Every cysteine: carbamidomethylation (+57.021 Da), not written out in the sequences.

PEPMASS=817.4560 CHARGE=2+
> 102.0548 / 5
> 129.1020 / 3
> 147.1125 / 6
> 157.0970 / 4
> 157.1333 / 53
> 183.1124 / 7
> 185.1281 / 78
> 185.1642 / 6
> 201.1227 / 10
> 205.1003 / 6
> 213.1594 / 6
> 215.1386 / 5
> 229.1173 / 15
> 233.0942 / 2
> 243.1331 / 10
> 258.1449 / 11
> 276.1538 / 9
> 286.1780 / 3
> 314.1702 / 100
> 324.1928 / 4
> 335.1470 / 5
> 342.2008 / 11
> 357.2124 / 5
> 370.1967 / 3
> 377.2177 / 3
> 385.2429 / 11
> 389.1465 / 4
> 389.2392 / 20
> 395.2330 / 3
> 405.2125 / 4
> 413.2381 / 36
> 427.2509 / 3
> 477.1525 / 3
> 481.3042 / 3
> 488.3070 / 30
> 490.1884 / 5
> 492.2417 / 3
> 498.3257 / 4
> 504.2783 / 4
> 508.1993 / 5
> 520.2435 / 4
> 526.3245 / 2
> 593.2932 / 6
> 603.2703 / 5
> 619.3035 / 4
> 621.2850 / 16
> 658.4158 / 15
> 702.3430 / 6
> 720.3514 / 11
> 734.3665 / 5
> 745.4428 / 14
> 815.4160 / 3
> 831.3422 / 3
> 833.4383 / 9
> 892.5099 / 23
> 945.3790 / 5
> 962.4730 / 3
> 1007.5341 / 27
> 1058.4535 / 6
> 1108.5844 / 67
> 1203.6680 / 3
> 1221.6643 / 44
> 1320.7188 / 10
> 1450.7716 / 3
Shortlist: {"ALEVITDFSGIVLEK": "99%"}
Formula: C75H124N16O24
Mass error: +0.0 ppm
Neutral mass: 1632.897 Da
Labelled peaks: 102.0548 = E immonium, 129.1020 = y1-H2O, 147.1125 = y1, 157.1333 = a2, 185.1281 = b2, 185.1642 = internal VI-CO, 201.1227 = internal EV-CO, 213.1594 = internal VI, 215.1386 = internal IT, 229.1173 = internal EV, 243.1331 = internal LE, 258.1449 = y2-H2O, 276.1538 = y2, 286.1780 = a3, 314.1702 = b3, 324.1928 = internal LEV-H2O, 342.2008 = internal LEV, 357.2124 = internal SGIV, 385.2429 = a4, 389.2392 = y3, 395.2330 = b4-H2O, 405.2125 = internal FSGI, 413.2381 = b4, 488.3070 = y4, 498.3257 = a5, 504.2783 = y9^2, 526.3245 = b5, 658.4158 = y6, 745.4428 = y7, 892.5099 = y8, 1007.5341 = y9, 1108.5844 = y10, 1203.6680 = y11-H2O, 1221.6643 = y11

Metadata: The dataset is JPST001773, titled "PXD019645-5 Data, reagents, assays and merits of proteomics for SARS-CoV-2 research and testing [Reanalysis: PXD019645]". The proteins underwent trypsin digestion. Instrument | Orbitrap Fusion Lumos.